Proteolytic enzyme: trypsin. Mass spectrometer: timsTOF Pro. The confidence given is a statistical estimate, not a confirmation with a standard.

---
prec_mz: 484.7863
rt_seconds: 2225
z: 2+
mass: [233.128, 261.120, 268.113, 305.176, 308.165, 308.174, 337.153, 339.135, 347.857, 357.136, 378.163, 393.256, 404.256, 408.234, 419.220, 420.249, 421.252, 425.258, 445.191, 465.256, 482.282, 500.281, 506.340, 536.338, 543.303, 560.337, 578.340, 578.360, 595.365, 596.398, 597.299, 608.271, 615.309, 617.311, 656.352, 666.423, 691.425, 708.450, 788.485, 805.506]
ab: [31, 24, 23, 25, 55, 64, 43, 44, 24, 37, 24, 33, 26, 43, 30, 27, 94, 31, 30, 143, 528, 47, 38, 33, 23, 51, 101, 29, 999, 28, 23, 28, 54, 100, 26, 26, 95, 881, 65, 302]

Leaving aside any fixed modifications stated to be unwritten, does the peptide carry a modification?
No modification to report.

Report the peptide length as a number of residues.
Length: 8 residues.

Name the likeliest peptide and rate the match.
YPLIGHLR - very high, 99%

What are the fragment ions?
233.128 a2; 261.120 b2; 408.234 y3-NH3; 421.252 internal LIGH; 425.258 y3; 465.256 y4-NH3; 482.282 y4; 578.340 y5-NH3; 595.365 y5; 691.425 y6-NH3; 708.450 y6; 788.485 y7-NH3; 805.506 y7

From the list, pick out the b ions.
b2.

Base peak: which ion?
The ion observed at m/z 595.365 is y5. It represents the last 5 residues (IGHLR), charge 1+.

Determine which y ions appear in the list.
y3, y4, y5, y6 and y7.